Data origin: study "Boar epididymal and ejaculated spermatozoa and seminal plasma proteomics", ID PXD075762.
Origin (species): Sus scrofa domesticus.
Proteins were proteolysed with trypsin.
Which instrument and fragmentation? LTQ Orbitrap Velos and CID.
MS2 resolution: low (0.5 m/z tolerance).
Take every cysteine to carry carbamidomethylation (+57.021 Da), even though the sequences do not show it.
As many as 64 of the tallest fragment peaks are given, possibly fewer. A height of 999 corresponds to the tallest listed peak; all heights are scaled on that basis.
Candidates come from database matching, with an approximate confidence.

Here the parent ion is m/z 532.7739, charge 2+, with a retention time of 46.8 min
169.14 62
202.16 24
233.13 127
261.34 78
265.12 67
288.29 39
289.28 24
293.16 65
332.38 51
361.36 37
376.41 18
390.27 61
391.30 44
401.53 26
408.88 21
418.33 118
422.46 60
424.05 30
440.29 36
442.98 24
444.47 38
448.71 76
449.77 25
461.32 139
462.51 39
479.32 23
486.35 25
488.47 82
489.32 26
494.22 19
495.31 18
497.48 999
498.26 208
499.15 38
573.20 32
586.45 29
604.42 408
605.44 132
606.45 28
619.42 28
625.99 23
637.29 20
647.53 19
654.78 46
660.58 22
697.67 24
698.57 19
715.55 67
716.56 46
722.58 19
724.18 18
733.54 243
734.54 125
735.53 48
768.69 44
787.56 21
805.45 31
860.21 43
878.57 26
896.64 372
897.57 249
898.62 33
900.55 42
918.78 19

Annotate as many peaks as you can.
- 361.36: y(3)
- 418.33: y(4)
- 604.42: y(5)
- 733.54: y(6)
- 896.64: y(7)
- 497.48: y(8) 2+
- 169.14: b(2)
- 332.38: b(3)
- 461.32: b(4)
- 805.45: b(7)
- 586.45: y(5)-H2O
- 715.55: y(6)-H2O
- 878.57: y(7)-H2O
- 488.47: y(8)-H2O 2+
- 787.56: b(7)-H2O
- 900.55: b(8)-H2O
- 462.51: b(4) iso1
- 605.44: y(5) iso1
- 734.54: y(6) iso1
- 897.57: y(7) iso1

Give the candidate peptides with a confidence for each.
APYEWGTLK
Confidence: very strong, 99%
Competing matches: none in contention

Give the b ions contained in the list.
b2, b3, b4 and b7.

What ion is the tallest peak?
The ion observed at m/z 497.48 is y(8) 2+. It represents the last 8 residues (PYEWGTLK), charge 2+.

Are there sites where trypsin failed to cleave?
It has none.

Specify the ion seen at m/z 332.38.
Assignment for m/z 332.38: b(3), i.e. the first 3 residues (APY), charge 1+.